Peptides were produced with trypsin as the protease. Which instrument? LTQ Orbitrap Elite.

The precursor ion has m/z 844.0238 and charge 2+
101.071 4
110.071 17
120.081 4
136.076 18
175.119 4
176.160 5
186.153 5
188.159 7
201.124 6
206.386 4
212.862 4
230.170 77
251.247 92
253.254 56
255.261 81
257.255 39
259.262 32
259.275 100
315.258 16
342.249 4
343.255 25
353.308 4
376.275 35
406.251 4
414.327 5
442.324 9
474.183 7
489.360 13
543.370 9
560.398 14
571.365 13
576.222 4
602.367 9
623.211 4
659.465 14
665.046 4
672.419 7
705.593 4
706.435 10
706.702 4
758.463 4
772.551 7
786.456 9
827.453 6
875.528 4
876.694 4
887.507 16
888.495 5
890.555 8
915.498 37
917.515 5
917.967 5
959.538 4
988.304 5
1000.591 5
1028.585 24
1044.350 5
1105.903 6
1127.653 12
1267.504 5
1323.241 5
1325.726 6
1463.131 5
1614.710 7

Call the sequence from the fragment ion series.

Since the precursor at m/z 844.0238 has charge 2+, its neutral mass is 1686.033 Da.

y ladder, read from the C-terminal end, beginning with water plus a proton (19.018):
y1 376.275: +357.257 = K(+229.16)
y2 489.360: +113.085 = L/I
y3 560.398: +71.038 = A
y4 659.465: +99.067 = V
y5 772.551: +113.086 = L/I
Taking the last y ion from MH+ leaves 914.49 = an open gap

With a proton (1.007) as the starting point, the b ladder from the N-terminus reads:
b1 343.255: +342.248 = L/I with the terminal +229.16
b2 442.324: +99.069 = V
b3 571.365: +129.041 = E
b4 672.419: +101.054 = T
b5 786.456: +114.037 = N
b6 915.498: +129.042 = E
b7 1028.585: +113.087 = L/I
b8 1127.653: +99.068 = V
Gap between the last b ion and the whole peptide (MH+, less water): 541.38 = an open gap

The matched sequence, [TMT6plex]-LVETNELVAIK[TMT6plex], has a theoretical mass of 1686.033 Da. Note that the steps do not separate L from I.

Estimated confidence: 99%
Peaks accounted for: 376.28: y1 +K[TMT6plex], 489.36: y2 +I, 560.40: y3 +A, 659.47: y4 +V, 772.55: y5 +L, 343.26: b1 +[TMT6plex]-L, 442.32: b2 +V, 571.37: b3 +E, 672.42: b4 +T, 786.46: b5 +N, 915.50: b6 +E, 1028.59: b7 +L, 1127.65: b8 +V, 315.26: a1, 414.33: a2, 543.37: a3, 758.46: a5, 887.51: a6, 1000.59: a7, 474.18: int ETNE, 230.17: cleaved tag